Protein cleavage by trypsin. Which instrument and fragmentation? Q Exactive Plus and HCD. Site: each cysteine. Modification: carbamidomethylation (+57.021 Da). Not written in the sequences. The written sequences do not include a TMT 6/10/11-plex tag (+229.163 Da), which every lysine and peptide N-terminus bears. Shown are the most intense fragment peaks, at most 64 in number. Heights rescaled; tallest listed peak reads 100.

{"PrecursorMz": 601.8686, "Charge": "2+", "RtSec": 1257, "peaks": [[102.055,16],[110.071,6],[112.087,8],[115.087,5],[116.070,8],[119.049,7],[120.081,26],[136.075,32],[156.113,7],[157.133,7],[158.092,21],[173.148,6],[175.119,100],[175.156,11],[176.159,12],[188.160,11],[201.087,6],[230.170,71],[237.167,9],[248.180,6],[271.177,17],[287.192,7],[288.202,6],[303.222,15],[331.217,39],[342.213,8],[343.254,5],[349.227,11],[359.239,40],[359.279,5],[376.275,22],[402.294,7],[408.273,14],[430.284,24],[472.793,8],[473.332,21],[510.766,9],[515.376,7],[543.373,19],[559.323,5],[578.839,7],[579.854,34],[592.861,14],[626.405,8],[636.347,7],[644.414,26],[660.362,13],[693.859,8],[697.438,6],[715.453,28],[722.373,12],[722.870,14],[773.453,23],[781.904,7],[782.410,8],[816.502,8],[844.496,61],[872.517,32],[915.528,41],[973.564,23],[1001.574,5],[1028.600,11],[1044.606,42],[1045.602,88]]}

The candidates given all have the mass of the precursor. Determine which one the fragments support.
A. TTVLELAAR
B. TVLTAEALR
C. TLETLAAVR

Best fit: B
Matched b and y ions: 8 for A, 15 for B and 4 for C.

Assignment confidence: 99%
Annotated peaks: 175.119 is y1, 288.202 is y2, 359.239 is y3, 559.323 is y5, 660.362 is y6, 773.453 is y7, 872.517 is y8, 331.217 is b1, 430.284 is b2, 543.373 is b3, 644.414 is b4, 715.453 is b5, 844.496 is b6, 915.528 is b7, 1028.600 is b8, 158.092 is y1-NH3, 271.177 is y2-NH3, 342.213 is y3-NH3, 626.405 is b4-H2O, 697.438 is b5-H2O, 303.222 is a1, 402.294 is a2, 515.376 is a3, 816.502 is a6, 592.861 is parent-H2O²⁺, 201.087 is int AE, 102.055 is immonium E, 112.087 is immonium R-NH3, 230.170 is intact tag